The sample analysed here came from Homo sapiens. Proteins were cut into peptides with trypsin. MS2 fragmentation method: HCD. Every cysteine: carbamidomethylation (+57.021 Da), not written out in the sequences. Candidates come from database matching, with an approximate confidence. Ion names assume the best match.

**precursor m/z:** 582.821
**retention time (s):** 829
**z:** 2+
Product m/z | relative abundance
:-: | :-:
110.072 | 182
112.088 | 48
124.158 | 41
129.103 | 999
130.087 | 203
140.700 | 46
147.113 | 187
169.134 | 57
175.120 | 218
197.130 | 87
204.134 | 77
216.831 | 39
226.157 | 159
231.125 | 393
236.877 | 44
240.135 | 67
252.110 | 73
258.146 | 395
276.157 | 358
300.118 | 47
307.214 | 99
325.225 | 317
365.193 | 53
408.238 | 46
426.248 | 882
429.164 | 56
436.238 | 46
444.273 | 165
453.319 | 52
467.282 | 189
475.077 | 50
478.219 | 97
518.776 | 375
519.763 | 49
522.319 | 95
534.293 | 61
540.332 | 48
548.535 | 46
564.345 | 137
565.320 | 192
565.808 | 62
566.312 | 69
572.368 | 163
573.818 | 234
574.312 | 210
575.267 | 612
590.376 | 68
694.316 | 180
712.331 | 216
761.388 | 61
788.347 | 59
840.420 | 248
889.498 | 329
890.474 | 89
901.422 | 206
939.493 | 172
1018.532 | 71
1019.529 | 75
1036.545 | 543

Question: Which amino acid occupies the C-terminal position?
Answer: It is lysine (K).

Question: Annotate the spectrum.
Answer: 147.113 y1, 276.157 y2, 478.219 y4, 575.267 y5, 712.331 y6, 840.420 y7, 939.493 y8, 1036.545 y9, 518.776 y9^2, 226.157 b2, 325.225 b3, 453.319 b4, 590.376 b5, 889.498 b8, 1018.532 b9, 129.103 y1-18, 130.087 y1-17, 258.146 y2-18, 694.316 y6-18, 1019.529 y9-17, 307.214 b3-18, 572.368 b5-18, 436.238 b8-18^2, 573.818 p-18^2, 574.312 p-17^2, 169.134 internal PV-28, 197.130 internal PV, 300.118 internal PSD, 429.164 internal PSDE, 110.072 imm. H

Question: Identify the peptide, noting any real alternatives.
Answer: KPVKHPSDEK
Confidence in the match: 0.90
Other contenders: none

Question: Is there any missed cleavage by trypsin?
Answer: The peptide has 1, after K4.

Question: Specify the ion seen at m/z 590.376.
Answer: The peak at m/z 590.376 is b5: the first 5 residues (KPVKH), charge 1+.

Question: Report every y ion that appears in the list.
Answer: y1, y2, y4, y5, y6, y7, y8 and y9.

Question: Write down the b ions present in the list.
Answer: b2, b3, b4, b5, b8 and b9.